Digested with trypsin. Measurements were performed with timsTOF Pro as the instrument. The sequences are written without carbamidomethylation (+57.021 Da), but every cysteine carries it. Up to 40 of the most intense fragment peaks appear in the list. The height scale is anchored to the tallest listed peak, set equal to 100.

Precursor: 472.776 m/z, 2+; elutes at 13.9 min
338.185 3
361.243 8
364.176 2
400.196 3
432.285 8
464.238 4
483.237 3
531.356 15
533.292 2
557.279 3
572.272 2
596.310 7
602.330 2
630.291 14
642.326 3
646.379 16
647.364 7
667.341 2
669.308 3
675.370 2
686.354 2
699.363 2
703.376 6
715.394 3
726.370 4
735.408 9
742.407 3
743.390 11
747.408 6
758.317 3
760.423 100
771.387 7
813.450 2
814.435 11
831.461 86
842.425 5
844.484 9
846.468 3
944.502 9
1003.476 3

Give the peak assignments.
361.243 -> y3, 432.285 -> y4, 531.356 -> y5, 646.379 -> y6, 760.423 -> y7, 831.461 -> y8, 742.407 -> y7-H2O, 743.390 -> y7-NH3, 813.450 -> y8-H2O, 814.435 -> y8-NH3, 667.341 -> b7-H2O

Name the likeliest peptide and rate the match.
#1 LANDVATLK (0.99)